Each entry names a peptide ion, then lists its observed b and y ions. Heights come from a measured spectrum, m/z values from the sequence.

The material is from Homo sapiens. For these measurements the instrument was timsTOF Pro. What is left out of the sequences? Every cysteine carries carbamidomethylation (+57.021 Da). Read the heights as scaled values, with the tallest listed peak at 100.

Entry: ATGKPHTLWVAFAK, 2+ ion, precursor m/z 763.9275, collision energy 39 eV
	(218.150,100) y2
	(358.208,69) b4
	(365.218,43) y3
	(436.255,47) y4
	(535.324,43) y5
	(721.403,75) y6
	(806.452,53) b8
	(834.487,58) y7
	(935.535,65) y8
	(992.531,34) b9
	(1072.594,87) y9
	(1091.600,91) b10
	(1162.637,17) b11
	(1169.647,95) y10

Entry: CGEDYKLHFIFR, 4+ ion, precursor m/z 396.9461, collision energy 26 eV
	(218.059,63) b2
	(322.187,46) y2
	(347.102,65) b3
	(360.203,56) y5^2
	(416.745,59) y6^2
	(435.271,50) y3
	(462.129,21) b4
	(480.793,7) y7^2
	(562.324,40) y8^2
	(582.340,100) y4
	(619.838,33) y9^2
	(684.359,16) y10^2
	(719.399,40) y5
	(832.483,34) y6
	(866.371,15) b7
	(960.578,27) y7

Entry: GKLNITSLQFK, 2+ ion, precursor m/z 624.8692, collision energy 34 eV
	(294.181,58) y2
	(299.208,48) b3
	(413.251,43) b4
	(422.240,23) y3
	(526.335,39) b5
	(535.324,17) y4
	(622.356,41) y5
	(627.382,26) b6
	(714.414,30) b7
	(723.404,100) y6
	(827.499,23) b8
	(836.488,46) y7
	(950.531,46) y8
	(955.557,26) b9
	(1063.615,29) y9
	(1102.625,15) b10

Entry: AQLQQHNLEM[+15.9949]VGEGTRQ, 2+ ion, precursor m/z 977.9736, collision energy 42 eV
	(461.247,100) y4
	(706.363,54) b6
	(746.379,71) y7
	(820.406,87) b7
	(893.415,63) y8
	(1365.658,23) b12

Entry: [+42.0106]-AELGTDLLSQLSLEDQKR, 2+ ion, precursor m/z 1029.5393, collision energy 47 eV
	(243.098,88) b2
	(356.182,72) b3
	(431.272,30) y3
	(546.299,85) y4
	(629.278,41) b6
	(675.342,62) y5
	(742.362,43) b7
	(788.426,100) y6
	(875.458,57) y7
	(988.542,30) y8
	(1116.601,71) y9
	(1183.620,12) b11
	(1203.633,71) y10

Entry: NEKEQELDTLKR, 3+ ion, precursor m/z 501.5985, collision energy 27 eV
	(244.093,25) b2
	(259.176,33) y4^2
	(303.214,42) y2
	(316.690,42) y5^2
	(373.232,40) y6^2
	(416.298,70) y3
	(437.753,26) y7^2
	(501.230,11) b4
	(517.346,100) y4
	(566.304,24) y9^2
	(629.289,20) b5
	(630.351,65) y10^2
	(632.373,99) y5
	(694.873,57) y11^2
	(745.457,33) y6
	(758.332,21) b6
	(871.416,22) b7
	(874.499,20) y7
	(986.443,19) b8
	(1131.600,5) y9

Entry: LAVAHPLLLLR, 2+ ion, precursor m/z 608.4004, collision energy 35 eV
	(284.197,25) b3
	(355.234,15) b4
	(401.287,16) y3
	(492.293,12) b5
	(514.371,13) y4
	(589.346,20) b6
	(627.455,7) y5
	(702.430,7) b7
	(724.508,100) y6
	(815.514,18) b8
	(861.567,39) y7
	(928.598,3) b9
	(932.604,13) y8
	(1031.672,3) y9
	(1102.709,3) y10

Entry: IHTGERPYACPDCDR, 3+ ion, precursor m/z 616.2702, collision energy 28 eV
	(251.150,32) b2
	(352.198,33) b3
	(450.177,27) y3
	(565.203,54) y4
	(593.277,31) b10^2
	(655.274,25) y10^2
	(662.256,40) y5
	(748.306,49) y12^2
	(798.830,100) y13^2
	(822.287,31) y6
	(836.846,29) b14^2
	(867.360,44) y14^2
	(893.324,47) y7

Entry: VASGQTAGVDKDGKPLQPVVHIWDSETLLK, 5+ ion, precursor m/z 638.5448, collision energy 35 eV
	(260.197,80) y2
	(373.281,100) y3
	(474.329,48) y4
	(496.258,27) y8^2
	(544.273,26) b6
	(552.800,67) y9^2
	(621.330,91) y10^2
	(670.864,70) y11^2
	(672.331,42) b8
	(690.403,17) y6
	(720.398,35) y12^2
	(768.925,54) y13^2
	(771.400,62) b9
	(805.430,44) y7
	(889.496,77) y15^2
	(938.022,28) y16^2
	(991.509,26) y8
	(1014.521,94) b11
	(1043.058,78) b21^2
	(1099.600,36) b22^2
	(1104.594,32) y9
	(1259.189,60) y22^2

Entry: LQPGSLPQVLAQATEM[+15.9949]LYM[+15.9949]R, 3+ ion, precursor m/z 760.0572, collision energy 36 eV
	(242.150,14) b2
	(243.112,54) y3^2
	(322.154,44) y2
	(339.203,44) b3
	(396.224,77) b4
	(483.256,11) b5
	(485.218,100) y3
	(488.217,42) y7^2
	(523.736,86) y8^2
	(587.765,63) y9^2
	(596.340,94) b6
	(598.302,49) y4
	(745.337,85) y5
	(821.452,71) b8
	(841.916,52) y14^2
	(874.380,61) y6
	(920.520,89) b9
	(941.974,44) y16^2
	(975.427,56) y7
	(1019.011,54) y18^2
	(1046.464,55) y8
	(1104.641,42) b11
	(1174.523,65) y9
	(1245.560,31) y10
	(1303.737,22) b13
	(1358.644,33) y11
	(1457.713,12) y12
	(1682.824,25) y14

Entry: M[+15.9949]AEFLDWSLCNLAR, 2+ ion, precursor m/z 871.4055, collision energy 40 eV
	(219.080,53) b2
	(246.156,24) y2
	(348.122,100) b3
	(359.240,19) y3
	(473.283,24) y4
	(495.191,70) b4
	(608.275,92) b5
	(633.314,84) y5
	(723.302,55) b6
	(746.398,58) y6
	(833.430,73) y7
	(909.381,4) b7
	(996.413,20) b8
	(1019.509,19) y8
	(1109.497,21) b9
	(1134.536,61) y9
	(1247.620,28) y10
	(1394.688,19) y11
	(1523.731,7) y12

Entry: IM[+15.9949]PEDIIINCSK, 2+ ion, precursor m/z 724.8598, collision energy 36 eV
	(234.145,8) y2
	(261.127,32) b2
	(358.180,13) b3
	(394.175,12) y3
	(487.222,8) b4
	(508.218,45) y4
	(602.249,9) b5
	(621.302,63) y5
	(715.333,16) b6
	(734.387,53) y6
	(828.417,7) b7
	(847.471,18) y7
	(941.501,12) b8
	(962.498,28) y8
	(1055.544,4) b9
	(1091.540,12) y9
	(1188.593,100) y10
	(1335.628,11) y11

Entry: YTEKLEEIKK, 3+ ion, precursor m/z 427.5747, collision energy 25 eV
	(265.118,60) b2
	(275.208,50) y2
	(380.234,7) y6^2
	(388.292,31) y3
	(444.282,51) y7^2
	(447.216,16) b7^2
	(508.803,75) y8^2
	(517.334,70) y4
	(559.327,100) y9^2
	(646.377,9) y5
	(759.461,30) y6
	(764.383,24) b6
	(887.556,61) y7
	(1016.599,28) y8